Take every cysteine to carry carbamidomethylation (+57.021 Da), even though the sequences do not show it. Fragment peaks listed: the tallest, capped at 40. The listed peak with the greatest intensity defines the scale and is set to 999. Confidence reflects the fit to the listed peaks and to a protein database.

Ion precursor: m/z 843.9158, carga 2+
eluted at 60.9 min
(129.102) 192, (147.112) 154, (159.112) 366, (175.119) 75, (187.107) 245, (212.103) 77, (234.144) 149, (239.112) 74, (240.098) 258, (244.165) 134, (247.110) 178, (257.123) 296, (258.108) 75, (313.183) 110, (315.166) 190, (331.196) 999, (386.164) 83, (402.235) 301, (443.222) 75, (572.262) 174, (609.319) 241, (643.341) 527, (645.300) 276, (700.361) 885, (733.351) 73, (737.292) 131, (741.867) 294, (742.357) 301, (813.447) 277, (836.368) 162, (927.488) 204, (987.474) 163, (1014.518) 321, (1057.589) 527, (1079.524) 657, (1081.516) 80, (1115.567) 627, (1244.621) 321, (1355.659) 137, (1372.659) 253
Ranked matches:
#1 SVQQETSNLGPGSAPSK	99%
Formula: C69H115N21O28
Organism: Homo sapiens
Neutral mass: 1685.817 Da
Residues whose order the peaks leave open: S1-V2, P11-S13
Peak assignments:
129.102	y1-H2O
147.112	y1
159.112	a2
187.107	b2
212.103	GPG internal
234.144	y2
240.098	QE-H2O internal
257.123	QQ internal
258.108	QE internal
313.183	y3-H2O
315.166	b3
331.196	y3
386.164	QQE internal
402.235	y4
443.222	b4
572.262	b5
643.341	y7
700.361	y8
741.867	y15-H2O^2+
742.357	y15-NH3^2+
813.447	y9
927.488	y10
987.474	b9
1014.518	y11
1115.567	y12
1244.621	y13
1372.659	y14

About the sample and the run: Sample from Homo sapiens. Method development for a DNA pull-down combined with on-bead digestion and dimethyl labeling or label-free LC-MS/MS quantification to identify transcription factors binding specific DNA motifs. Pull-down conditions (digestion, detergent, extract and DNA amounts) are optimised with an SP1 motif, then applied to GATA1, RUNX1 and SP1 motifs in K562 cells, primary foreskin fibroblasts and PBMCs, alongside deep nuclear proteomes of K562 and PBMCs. Sample details: strain: K562; treatment: none (nuclear proteome); extract: nuclear extract, FASP digest; method: label-free, UPS2 spike-in. Dissociation method: HCD.